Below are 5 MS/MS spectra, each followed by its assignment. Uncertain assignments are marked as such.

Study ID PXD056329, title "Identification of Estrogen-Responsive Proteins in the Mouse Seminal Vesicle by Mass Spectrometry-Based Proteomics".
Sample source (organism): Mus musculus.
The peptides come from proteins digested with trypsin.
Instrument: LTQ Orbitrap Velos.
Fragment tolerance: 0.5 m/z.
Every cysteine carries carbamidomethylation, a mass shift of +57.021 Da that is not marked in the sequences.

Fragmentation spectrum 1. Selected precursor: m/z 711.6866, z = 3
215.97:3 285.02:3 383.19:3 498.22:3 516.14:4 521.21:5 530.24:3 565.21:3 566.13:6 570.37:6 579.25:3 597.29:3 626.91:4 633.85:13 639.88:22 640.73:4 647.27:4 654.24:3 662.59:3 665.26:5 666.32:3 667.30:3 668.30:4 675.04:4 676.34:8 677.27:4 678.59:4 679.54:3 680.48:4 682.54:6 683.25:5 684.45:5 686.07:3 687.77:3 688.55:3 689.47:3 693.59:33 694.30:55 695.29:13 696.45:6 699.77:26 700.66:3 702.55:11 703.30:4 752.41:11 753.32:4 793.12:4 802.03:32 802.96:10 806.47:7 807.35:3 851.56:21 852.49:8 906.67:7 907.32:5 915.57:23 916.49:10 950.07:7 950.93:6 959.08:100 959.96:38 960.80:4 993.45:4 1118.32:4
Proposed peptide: SQSQVVNHICSKQDSISSK as its M+1 isotope [high]
Identified fragments: 521.21 [y(5)], 530.24 [b(5)], 570.37 [y(10)^2+], 626.91 [y(11)^2+], 633.85 [b(17)^3+ or y(17)-18^3+], 639.88 [y(17)^3+], 752.41 [y(13)^2+], 802.03 [y(14)^2+], 806.47 [b(14)^2+], 851.56 [y(15)^2+], 915.57 [y(16)^2+], 959.08 [y(17)^2+]

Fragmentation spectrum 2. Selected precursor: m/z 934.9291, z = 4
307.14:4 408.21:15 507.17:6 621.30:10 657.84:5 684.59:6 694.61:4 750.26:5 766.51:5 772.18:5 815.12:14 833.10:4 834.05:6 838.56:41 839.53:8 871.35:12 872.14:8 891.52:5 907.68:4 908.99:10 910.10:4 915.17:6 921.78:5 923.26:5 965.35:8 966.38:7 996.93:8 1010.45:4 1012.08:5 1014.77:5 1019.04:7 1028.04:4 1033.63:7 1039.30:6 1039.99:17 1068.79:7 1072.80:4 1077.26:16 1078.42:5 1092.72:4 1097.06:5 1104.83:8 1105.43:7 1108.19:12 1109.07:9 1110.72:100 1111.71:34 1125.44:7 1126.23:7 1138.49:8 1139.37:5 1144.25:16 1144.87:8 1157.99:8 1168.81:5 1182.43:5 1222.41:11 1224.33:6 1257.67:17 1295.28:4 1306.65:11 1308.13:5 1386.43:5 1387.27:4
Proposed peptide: DMTNGSCKPVNTFVHEPLADVQAVCSQENVTCK as its M+1 isotope [low]; else DMTN[+0.9840]GSCKPVNTFVHEPLADVQAVCSQENVTCK [very low]; else DMTNGSCKPVN[+0.9840]TFVHEPLADVQAVCSQENVTCK [very low]
Identified fragments, taking the likeliest candidate: 307.14 [y(2)], 408.21 [y(3)], 507.17 [y(4)], 621.30 [y(5)], 750.26 [y(6)], 871.35 [b(24)^3+], 965.35 [y(8)], 1077.26 [b(29)^3+], 1125.44 [y(9)], 1144.25 [b(31)^3+], 1157.99 [y(31)-18^3+], 1257.67 [y(22)-18^2+]

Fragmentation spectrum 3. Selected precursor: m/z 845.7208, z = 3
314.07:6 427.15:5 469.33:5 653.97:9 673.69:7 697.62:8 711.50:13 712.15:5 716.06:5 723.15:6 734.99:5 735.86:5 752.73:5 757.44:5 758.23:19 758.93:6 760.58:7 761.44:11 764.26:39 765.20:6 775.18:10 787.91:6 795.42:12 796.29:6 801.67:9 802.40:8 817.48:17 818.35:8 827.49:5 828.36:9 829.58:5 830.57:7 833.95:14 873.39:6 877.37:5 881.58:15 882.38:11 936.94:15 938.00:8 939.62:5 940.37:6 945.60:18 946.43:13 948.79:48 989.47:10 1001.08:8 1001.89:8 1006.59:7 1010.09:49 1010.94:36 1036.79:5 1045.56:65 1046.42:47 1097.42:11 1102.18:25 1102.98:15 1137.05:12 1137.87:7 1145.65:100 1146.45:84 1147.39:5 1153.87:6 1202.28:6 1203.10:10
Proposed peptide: MLSLAEQQLVDCAQAFNNHGCK as its M+1 isotope [very low]; else MLSLAEQQLVDCAQAFNN[+0.9840]HGCK [very low]; else MLSLAEQQLVDCAQAFN[+0.9840]NHGCK [very low]; else MLSLAEQ[+0.9840]QLVDCAQAFNNHGCK [very low]
Identified fragments, taking the likeliest candidate: 314.07 [b(3)-18], 427.15 [b(4)-18], 653.97 [y(11)^2+], 711.50 [y(12)^2+], 764.26 [y(20)^3+], 817.48 [y(14)^2+], 881.58 [y(15)^2+], 945.60 [y(16)^2+], 1001.08 [y(17)-18^2+], 1010.09 [y(17)^2+], 1045.56 [y(18)^2+], 1102.18 [y(19)^2+], 1145.65 [y(20)^2+], 1202.28 [y(21)^2+]

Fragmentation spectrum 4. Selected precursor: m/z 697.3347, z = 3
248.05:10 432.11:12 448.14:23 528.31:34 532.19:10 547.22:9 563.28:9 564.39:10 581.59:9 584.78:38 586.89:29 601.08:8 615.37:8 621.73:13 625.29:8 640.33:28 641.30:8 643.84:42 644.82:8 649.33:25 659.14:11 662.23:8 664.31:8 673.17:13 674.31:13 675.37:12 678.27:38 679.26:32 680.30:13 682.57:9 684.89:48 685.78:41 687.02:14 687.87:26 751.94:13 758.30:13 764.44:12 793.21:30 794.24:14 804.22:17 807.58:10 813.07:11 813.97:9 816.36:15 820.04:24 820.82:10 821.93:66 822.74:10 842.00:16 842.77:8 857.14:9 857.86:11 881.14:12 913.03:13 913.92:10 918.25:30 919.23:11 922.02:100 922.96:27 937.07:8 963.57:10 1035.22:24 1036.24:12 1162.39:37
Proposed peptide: RTWYAN[+0.9840]EIHNLQDAETK [fairly high]
Identified fragments: 248.05 [y(2)], 448.14 [y(4)], 528.31 [y(9)^2+], 563.28 [y(5)], 584.78 [y(10)^2+], 586.89 [b(9)^2+], 643.84 [b(10)^2+], 649.33 [y(11)^2+], 673.17 [y(6)-18], 678.27 [b(5)], 764.44 [b(12)^2+], 793.21 [b(6)], 794.24 [b(6) M+1], 804.22 [y(7)], 821.93 [b(13)^2+], 857.14 [b(14)^2+], 918.25 [y(8)], 919.23 [y(8) M+1], 922.02 [b(15)^2+], 1035.22 [b(8)], 1036.24 [b(8) M+1]

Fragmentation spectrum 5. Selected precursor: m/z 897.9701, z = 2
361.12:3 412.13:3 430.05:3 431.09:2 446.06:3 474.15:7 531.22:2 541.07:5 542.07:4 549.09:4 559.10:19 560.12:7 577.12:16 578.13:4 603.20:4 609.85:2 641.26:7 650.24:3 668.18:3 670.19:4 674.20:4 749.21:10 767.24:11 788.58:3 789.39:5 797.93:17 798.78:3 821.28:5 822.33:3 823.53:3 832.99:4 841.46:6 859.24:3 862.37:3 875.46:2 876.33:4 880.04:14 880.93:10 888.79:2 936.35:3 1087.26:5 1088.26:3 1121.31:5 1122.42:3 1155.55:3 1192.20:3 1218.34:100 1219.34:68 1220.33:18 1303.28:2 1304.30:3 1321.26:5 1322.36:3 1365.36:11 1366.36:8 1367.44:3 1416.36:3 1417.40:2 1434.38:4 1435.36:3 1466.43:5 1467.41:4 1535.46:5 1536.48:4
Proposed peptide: LSQTFPNADFAEITKL [high]
Identified fragments: 361.12 [y(3)], 412.13 [b(4)-18], 430.05 [b(4)], 474.15 [y(4)], 549.09 [a(5)], 559.10 [b(5)-18], 577.12 [b(5)], 578.13 [b(5) M+1], 603.20 [y(5)], 797.93 [y(14)^2+], 821.28 [y(7)], 822.33 [y(7) M+1], 859.24 [b(8)], 888.79 [p-18^2+], 936.35 [y(8)], 1192.20 [b(11)], 1218.34 [y(11)], 1219.34 [y(11) M+1], 1303.28 [b(12)-18], 1304.30 [b(12)-17], 1321.26 [b(12)], 1322.36 [b(12) M+1], 1365.36 [y(12)], 1366.36 [y(12) M+1], 1416.36 [b(13)-18], 1434.38 [b(13)], 1435.36 [b(13) M+1], 1466.43 [y(13)], 1467.41 [y(13) M+1], 1535.46 [b(14)], 1536.48 [b(14) M+1]